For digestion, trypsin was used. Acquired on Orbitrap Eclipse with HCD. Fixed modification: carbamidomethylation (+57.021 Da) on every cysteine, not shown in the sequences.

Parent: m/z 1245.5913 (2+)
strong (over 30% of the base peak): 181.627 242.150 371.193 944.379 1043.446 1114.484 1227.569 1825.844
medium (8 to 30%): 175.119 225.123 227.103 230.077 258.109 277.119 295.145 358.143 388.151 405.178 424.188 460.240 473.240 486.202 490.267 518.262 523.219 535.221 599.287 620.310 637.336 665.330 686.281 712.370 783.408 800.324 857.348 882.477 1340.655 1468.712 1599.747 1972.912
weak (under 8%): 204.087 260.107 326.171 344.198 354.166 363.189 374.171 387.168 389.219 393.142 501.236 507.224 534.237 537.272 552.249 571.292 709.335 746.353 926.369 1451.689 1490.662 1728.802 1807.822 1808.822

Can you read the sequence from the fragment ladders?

The precursor ion (m/z 1245.5913, charge 2+) has a neutral mass of 2489.168 Da.

In the y series, reading runs from the C-terminus and begins at water plus a proton (19.018):
y ion 363.189: +344.171 = residues not identified by this step
y ion 523.219: +160.030 = C(+57.02)
y ion 686.281: +163.062 = Y
y ion 800.324: +114.043 = N
y ion 857.348: +57.024 = G
y ion 944.379: +87.031 = S
y ion 1043.446: +99.067 = V
y ion 1114.484: +71.038 = A
y ion 1227.569: +113.085 = L/I
y ion 1340.655: +113.086 = L/I
y ion 1468.712: +128.057 = Q
y ion 1599.747: +131.035 = M
y ion 1728.802: +129.055 = E
y ion 1825.844: +97.042 = P
y ion 1972.912: +147.068 = F
Remainder from the last y ion to MH+: 517.26 = residues not identified by this step

b ladder (N-terminus first), start = proton (1.007):
b2 242.150: +241.143 = a gap that may be L/I + Q (this step gives no order)
b3 371.193: +129.043 = E
b4 518.262: +147.069 = F
b5 665.330: +147.068 = F

What the steps support is <gap 241.143>EFFPEMQLLAVSGNYC<gap 344.171>; they leave the rest open. L stands for leucine or isoleucine, which have the same mass.

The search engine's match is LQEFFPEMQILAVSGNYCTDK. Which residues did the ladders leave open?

241.143 Da is LQ, whose residues add up to 241.143.
344.171 Da is TDK, whose residues add up to 344.170.
The peptide's calculated mass is 2489.161 Da.

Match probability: 99%
Annotated peaks:
363.189	y3 +TDK
523.219	y4 +C
686.281	y5 +Y
800.324	y6 +N
857.348	y7 +G
944.379	y8 +S
1043.446	y9 +V
1114.484	y10 +A
1227.569	y11 +L
1340.655	y12 +I
1468.712	y13 +Q
1599.747	y14 +M
1728.802	y15 +E
1825.844	y16 +P
1972.912	y17 +F
242.150	b2 +LQ
371.193	b3 +E
518.262	b4 +F
665.330	b5 +F
926.369	y8-H2O
1451.689	y13-NH3
1807.822	y16-H2O
1808.822	y16-NH3
225.123	b2-NH3
354.166	b3-NH3
501.236	b4-NH3
490.267	a4
637.336	a5
227.103	int PE
258.109	int QE
260.107	int MQ
277.119	int EF
295.145	int FF
358.143	int PEM
374.171	int FPE
387.168	int QEF-H2O
405.178	int QEF
424.188	int EFF
486.202	int PEMQ
552.249	int QEFF
599.287	int PEMQI
712.370	int PEMQIL